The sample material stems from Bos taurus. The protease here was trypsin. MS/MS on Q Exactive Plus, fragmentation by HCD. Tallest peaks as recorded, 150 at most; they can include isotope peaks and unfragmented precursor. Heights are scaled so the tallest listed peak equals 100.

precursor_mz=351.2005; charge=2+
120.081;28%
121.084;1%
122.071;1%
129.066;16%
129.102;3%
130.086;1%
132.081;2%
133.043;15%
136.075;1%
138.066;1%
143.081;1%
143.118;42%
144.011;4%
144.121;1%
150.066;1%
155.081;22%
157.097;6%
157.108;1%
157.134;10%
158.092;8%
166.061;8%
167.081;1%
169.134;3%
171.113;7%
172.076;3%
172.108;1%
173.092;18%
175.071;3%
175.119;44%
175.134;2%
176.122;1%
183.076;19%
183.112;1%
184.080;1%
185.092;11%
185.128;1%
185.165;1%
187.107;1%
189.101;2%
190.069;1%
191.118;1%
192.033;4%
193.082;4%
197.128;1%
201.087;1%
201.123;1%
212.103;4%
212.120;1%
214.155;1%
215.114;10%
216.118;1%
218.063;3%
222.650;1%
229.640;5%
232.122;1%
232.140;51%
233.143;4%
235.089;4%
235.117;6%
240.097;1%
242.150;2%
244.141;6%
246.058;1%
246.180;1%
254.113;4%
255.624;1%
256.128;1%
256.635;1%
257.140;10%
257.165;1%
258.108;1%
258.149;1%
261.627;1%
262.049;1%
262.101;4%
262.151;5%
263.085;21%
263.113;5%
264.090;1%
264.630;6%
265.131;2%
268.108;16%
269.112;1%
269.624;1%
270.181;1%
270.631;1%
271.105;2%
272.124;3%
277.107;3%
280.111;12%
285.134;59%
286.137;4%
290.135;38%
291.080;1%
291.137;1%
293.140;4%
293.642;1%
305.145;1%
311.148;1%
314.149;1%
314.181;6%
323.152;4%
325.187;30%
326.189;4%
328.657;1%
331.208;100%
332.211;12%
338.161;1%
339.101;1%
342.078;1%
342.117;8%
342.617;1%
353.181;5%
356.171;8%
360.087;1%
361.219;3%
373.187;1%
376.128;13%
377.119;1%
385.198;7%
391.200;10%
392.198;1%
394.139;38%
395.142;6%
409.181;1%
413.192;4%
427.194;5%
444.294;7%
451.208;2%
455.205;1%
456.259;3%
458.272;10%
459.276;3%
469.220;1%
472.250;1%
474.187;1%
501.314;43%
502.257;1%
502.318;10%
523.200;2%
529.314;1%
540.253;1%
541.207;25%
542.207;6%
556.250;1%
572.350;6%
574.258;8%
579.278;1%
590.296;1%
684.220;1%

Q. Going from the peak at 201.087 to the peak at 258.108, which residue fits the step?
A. Delta = 57.021; match: glycine (G) (residue mass 57.021).

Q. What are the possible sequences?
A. EAGIVGR (prob. 99%)

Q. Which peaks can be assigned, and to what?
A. 157.108 (y1-H2O) | 158.092 (y1-NH3) | 173.092 (a2) | 175.119 (y1) | 176.122 (y1 13C) | 183.076 (b2-H2O) | 184.080 (b2-H2O 13C) | 201.087 (b2) | 215.114 (y2-NH3) | 216.118 (y2-NH3 13C) | 222.650 (y4^2) | 232.140 (y2) | 233.143 (y2 13C) | 240.097 (b3-H2O) | 242.150 (int. AGI) | 258.108 (b3) | 270.181 (int. GIV) | 314.181 (y3-NH3) | 331.208 (y3) | 332.211 (y3 13C) | 353.181 (b4-H2O) | 444.294 (y4) | 501.314 (y5) | 502.318 (y5 13C) | 572.350 (y6)
Probable co-eluting peptide: GAFHPSS, charge 2, m/z 351.66; its peaks: 129.066 (b2) | 193.082 (y2) | 290.135 (y3) | 413.192 (b4) | 427.194 (y4) | 574.258 (y5)